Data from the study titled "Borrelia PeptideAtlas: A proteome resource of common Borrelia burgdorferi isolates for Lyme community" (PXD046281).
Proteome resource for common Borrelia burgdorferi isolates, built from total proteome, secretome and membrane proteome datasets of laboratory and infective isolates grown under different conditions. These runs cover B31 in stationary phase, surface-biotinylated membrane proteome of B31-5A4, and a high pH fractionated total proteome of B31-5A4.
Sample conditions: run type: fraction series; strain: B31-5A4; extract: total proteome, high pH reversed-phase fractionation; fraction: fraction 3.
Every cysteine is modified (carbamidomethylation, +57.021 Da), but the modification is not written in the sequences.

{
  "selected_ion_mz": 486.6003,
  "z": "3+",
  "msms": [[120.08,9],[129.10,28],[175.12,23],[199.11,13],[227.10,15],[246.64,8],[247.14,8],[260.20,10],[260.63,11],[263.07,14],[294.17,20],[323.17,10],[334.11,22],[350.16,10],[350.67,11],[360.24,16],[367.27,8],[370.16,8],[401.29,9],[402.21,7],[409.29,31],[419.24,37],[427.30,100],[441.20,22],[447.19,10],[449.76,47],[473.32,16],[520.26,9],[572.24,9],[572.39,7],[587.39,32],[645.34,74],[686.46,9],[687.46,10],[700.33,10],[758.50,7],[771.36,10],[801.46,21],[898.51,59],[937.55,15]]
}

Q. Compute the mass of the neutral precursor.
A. Multiplying (m/z − 1.00728) by 3 gives a neutral mass of 1456.779 Da.

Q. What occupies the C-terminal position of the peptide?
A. Arginine (R)

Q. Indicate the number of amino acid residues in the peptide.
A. 14 residues long.

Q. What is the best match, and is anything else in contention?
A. IDM[Oxidation]ALPGGDVIGKR [99%]

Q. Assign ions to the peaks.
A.
  175.12 y1
  360.24 y3
  473.32 y4
  572.39 y5
  801.46 y8
  898.51 y9
  449.76 y9++
  447.19 b4
  334.11 DM[Oxidation]A internal

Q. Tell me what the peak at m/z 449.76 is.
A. m/z: 449.76 | Ion: y9++ | Description: the last 9 residues (PGGDVIGKR), charge 2+